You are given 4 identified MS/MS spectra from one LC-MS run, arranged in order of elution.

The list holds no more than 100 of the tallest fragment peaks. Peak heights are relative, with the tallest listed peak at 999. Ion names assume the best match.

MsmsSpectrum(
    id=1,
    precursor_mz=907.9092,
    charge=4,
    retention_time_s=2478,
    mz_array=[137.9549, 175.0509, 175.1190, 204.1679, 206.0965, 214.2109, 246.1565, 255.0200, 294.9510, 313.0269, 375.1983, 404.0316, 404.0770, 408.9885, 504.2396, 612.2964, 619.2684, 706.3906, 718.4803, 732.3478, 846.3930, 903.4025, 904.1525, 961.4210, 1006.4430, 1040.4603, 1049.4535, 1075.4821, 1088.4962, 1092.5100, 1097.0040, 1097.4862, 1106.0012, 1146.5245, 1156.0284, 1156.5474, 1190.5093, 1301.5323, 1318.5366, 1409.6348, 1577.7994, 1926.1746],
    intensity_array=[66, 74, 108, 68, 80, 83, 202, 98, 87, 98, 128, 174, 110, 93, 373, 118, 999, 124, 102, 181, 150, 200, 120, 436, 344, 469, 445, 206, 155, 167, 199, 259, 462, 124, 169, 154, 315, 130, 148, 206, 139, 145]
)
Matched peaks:
175.1190 y1
246.1565 y2
375.1983 y3
504.2396 y4
619.2684 y5
706.3906 b7
732.3478 y6
846.3930 y7
903.4025 parent-NH3⁴⁺
961.4210 y8
1040.4603 b19-H2O²⁺
1049.4535 b19²⁺
1097.0040 b20-H2O²⁺
1097.4862 b20-NH3²⁺
1106.0012 b20²⁺
1146.5245 b21-H2O²⁺
1301.5323 y11-NH3
1318.5366 y11
Leading candidate: ALEGVHVEEEEGEKTEDESLVENNDNIDEEAR isolated at M+1
Assignment confidence: 90%
Intensity explained: 60% | Bonds covered: 12 of 31 | From protein: Nuclear autoantigenic sperm protein (NASP, P49321) | Measured neutral mass: 3627.608 Da (M+1 peak)

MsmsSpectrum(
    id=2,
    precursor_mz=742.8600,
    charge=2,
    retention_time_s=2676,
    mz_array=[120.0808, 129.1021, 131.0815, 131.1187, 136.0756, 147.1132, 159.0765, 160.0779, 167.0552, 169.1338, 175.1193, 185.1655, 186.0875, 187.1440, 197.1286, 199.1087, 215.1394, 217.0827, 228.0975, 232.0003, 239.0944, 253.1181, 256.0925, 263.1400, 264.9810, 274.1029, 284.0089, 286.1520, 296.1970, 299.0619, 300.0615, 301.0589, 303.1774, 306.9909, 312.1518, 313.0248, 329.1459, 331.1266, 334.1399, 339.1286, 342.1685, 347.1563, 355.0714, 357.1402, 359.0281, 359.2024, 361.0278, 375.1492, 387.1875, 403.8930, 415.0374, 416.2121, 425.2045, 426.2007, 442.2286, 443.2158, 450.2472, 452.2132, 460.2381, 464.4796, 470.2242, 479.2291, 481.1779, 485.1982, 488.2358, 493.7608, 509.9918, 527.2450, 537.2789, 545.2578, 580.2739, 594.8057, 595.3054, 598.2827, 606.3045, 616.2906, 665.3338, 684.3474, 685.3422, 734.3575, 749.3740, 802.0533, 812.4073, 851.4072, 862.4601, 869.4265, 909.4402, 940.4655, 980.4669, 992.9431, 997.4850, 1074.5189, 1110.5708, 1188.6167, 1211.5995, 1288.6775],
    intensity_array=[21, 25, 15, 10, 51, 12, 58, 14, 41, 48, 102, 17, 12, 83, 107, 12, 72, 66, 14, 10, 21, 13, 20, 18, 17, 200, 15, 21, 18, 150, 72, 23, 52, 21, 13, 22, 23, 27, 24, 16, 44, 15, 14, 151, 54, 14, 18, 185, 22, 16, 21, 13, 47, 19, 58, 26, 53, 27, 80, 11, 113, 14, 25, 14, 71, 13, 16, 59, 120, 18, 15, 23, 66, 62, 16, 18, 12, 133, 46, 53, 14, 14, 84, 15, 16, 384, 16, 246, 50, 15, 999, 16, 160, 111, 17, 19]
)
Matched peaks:
120.0808 imm F
131.0815 a2
159.0765 b2
160.0779 b2 isotope
175.1193 y1
186.0875 GQ internal
187.1440 TL-CO internal
197.1286 TL-H2O internal
215.1394 TL internal
217.0827 DT internal
256.0925 b3-H2O
274.1029 b3
286.1520 y2-NH3
303.1774 y2
347.1563 a4
357.1402 b4-H2O
375.1492 b4
387.1875 GDTL internal
450.2472 y3
460.2381 a5
470.2242 b5-H2O
488.2358 b5
527.2450 b6-H2O
537.2789 y4
545.2578 b6
598.2827 b7-H2O
616.2906 b7
684.3474 y5
812.4073 y6
869.4265 y7
940.4655 y8
980.4669 y9-NH3
997.4850 y9
1110.5708 y10
Leading candidate: TGDTLGAGQFSFQR
Assignment confidence: 99%
Intensity explained: 70% | Bonds covered: 12 of 13 | From protein: Sec1 family domain-containing protein 1 (SCFD1, Q8WVM8) | Measured neutral mass: 1483.705 Da

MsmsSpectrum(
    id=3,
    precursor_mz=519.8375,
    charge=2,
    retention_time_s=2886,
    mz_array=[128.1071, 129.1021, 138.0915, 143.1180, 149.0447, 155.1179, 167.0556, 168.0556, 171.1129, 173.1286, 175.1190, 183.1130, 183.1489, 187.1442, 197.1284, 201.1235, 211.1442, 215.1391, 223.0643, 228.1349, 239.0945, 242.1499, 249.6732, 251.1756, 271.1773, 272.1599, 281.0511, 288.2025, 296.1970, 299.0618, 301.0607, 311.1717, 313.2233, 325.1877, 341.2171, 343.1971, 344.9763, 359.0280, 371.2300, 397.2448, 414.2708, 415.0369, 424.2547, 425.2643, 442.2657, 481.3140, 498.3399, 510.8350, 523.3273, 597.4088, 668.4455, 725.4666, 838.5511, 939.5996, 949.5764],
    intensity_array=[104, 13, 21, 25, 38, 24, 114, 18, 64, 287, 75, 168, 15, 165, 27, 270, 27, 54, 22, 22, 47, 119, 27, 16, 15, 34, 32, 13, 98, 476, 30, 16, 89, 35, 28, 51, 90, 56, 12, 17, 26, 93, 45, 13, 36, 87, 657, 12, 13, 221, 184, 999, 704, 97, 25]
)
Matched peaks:
143.1180 LG-CO internal
171.1129 LG internal
173.1286 a2
175.1190 y1
183.1130 b2-H2O
183.1489 PI-CO internal
187.1442 TL-CO internal
197.1284 VP internal
201.1235 b2
211.1442 PI internal
215.1391 TL internal
228.1349 GAV internal
242.1499 LGA internal
271.1773 y2-NH3
272.1599 TLG internal
288.2025 y2
296.1970 b3-H2O
325.1877 GAVP internal
341.2171 LGAV internal
343.1971 TLGA internal
371.2300 b4
414.2708 a5
424.2547 b5-H2O
442.2657 b5
481.3140 y4-NH3
498.3399 y4
510.8350 parent-H2O²⁺
523.3273 b6-H2O
597.4088 y5
668.4455 y6
725.4666 y7
838.5511 y8
939.5996 y9
Leading candidate: VTLGAVPIIR
Assignment confidence: 99%
Intensity explained: 77% | Bonds covered: 8 of 9 | From protein: Sec1 family domain-containing protein 1 (SCFD1, Q8WVM8) | Measured neutral mass: 1037.660 Da

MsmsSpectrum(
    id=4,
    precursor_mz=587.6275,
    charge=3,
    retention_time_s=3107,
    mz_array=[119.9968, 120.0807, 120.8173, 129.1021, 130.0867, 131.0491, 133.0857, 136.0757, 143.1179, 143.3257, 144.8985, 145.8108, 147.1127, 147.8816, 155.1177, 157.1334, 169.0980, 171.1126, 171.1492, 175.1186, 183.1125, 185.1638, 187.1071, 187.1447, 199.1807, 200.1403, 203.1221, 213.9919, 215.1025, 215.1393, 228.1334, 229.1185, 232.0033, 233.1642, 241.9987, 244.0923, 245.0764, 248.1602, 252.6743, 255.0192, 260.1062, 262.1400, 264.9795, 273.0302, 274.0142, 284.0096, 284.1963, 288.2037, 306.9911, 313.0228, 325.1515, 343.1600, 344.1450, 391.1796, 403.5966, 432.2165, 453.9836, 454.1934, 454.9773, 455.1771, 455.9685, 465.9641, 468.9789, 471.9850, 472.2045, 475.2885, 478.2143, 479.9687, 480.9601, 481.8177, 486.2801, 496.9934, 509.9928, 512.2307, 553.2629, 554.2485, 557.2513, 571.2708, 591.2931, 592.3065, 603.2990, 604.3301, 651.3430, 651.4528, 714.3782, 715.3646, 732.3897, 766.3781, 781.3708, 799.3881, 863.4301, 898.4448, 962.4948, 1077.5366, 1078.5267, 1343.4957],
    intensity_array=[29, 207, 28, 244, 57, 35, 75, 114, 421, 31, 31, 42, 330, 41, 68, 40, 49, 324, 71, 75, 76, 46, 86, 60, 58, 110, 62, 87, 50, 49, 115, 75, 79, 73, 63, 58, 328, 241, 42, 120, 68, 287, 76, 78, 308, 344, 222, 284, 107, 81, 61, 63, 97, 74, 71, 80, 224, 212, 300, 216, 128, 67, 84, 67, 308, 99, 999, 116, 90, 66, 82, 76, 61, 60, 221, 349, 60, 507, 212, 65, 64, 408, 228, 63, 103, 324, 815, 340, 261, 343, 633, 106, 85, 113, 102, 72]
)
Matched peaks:
129.1021 y1-H2O
130.0867 y1-NH3
147.1127 y1
187.1071 VD-CO internal
187.1447 IT-CO internal
200.1403 a2
215.1025 VD internal
215.1393 IT internal
228.1334 b2
229.1185 EV internal
244.0923 EN internal
245.0764 DE internal
248.1602 y2
260.1062 MQ internal
325.1515 b3-H2O
343.1600 b3
344.1450 VDE internal
432.2165 y7²⁺
454.1934 b4-H2O
455.1771 b4-NH3
472.2045 b4
475.2885 y4
553.2629 b5-H2O
554.2485 b5-NH3
571.2708 b5
604.3301 y5
714.3782 y6-H2O
715.3646 y6-NH3
732.3897 y6
781.3708 b7-H2O
799.3881 b7
863.4301 y7
898.4448 b8
962.4948 y8
1077.5366 y9
Leading candidate: QVDEVIDVMQENITK
Assignment confidence: 99%
Intensity explained: 48% | Bonds covered: 12 of 14 | From protein: Vesicle-associated membrane protein 4 (VAMP4, O75379) | Measured neutral mass: 1759.861 Da

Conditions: Sample organism: Homo sapiens. Fragmentation | HCD.